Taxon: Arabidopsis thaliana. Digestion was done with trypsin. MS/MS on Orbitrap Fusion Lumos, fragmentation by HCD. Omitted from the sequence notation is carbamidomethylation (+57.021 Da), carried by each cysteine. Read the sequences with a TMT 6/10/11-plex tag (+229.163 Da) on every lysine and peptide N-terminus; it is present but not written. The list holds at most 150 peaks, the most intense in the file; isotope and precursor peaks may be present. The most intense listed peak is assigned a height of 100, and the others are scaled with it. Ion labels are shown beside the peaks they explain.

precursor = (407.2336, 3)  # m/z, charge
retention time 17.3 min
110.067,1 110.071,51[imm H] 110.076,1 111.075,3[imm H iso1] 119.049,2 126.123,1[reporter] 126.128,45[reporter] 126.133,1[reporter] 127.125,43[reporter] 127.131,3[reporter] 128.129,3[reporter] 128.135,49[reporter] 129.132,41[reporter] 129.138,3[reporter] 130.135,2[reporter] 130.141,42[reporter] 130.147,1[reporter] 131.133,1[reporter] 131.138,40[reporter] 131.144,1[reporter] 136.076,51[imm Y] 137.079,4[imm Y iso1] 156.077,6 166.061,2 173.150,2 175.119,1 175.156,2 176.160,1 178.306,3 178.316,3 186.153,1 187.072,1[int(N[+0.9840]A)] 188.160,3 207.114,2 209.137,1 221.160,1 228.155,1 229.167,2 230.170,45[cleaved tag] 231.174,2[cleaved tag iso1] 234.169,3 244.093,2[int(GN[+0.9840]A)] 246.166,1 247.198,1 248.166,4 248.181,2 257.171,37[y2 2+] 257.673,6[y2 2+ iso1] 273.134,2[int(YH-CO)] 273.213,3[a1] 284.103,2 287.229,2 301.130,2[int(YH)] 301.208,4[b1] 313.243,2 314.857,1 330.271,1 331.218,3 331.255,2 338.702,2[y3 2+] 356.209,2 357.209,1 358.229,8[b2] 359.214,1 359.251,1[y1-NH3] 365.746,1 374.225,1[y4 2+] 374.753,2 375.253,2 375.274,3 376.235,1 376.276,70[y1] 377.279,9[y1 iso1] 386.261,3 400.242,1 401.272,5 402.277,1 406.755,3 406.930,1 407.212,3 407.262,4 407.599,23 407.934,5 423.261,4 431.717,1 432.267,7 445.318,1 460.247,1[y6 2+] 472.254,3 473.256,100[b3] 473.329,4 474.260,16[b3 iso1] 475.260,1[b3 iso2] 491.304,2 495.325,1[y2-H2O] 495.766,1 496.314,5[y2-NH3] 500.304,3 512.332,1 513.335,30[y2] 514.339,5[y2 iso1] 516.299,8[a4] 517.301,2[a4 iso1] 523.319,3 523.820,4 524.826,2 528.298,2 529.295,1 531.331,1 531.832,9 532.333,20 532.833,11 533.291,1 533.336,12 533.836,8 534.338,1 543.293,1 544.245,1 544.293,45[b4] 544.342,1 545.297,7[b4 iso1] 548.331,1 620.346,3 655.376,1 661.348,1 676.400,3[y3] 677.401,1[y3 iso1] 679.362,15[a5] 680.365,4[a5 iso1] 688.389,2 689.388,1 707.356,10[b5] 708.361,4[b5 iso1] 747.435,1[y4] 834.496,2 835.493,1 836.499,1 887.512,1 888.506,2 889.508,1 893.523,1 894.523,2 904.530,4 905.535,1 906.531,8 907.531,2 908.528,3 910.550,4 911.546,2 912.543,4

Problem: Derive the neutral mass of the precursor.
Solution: 1218.679 Da, calculated as (m/z − 1.00728) × 3.

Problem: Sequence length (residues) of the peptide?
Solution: 7 amino acid residues.

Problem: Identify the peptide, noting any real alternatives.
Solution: AGN[+0.9840]AYHK
Estimated probability: 99%
Alternatives: none